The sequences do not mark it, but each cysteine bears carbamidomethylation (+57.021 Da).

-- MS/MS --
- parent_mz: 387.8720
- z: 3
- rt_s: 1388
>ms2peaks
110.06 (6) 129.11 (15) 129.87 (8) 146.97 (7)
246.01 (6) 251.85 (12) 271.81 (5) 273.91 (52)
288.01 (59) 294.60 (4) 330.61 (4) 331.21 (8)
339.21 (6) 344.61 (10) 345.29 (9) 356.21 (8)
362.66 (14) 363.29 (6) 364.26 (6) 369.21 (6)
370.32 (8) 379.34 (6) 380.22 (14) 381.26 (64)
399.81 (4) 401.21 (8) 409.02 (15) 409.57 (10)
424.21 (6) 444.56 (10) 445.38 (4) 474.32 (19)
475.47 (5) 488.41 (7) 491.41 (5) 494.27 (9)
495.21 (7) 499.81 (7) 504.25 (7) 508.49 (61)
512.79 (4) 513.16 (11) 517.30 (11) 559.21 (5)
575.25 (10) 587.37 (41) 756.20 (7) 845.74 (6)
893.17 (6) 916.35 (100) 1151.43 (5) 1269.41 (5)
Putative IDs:
#1 HNEGHIEVVK	confident, 99%
Mods: none
Precursor error: +0.3 ppm
Intensity explained: 58%
Bond coverage: 8 of 9
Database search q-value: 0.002
Organism: Desulfonema magnum
Neutral mass: 1160.594 Da
Stretches of unproven order: N2-E3
Peak identities:
y1-H2O+ 129.11
b5++ 288.01
b6++ 344.61
y3+ 345.29
y6++ 362.66
b3+ 381.26
b7++ 409.02
y4+ 474.32
y4+ isotope 475.47
b9++ 508.49
y9++ 513.16
b5+ 575.25
y5+ 587.37
b8+ 916.35

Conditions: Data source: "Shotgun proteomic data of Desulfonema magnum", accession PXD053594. Sample from Desulfonema magnum str. Montpellier. The sample: material: cells; medium: phenylacetate; extract: whole-cell lysate, in-solution tryptic digest (shotgun). The digesting enzyme was trypsin. The experiment used Bruker Daltonics amaZon series as its mass spectrometer. Expect fragment mass errors of up to 0.5 m/z.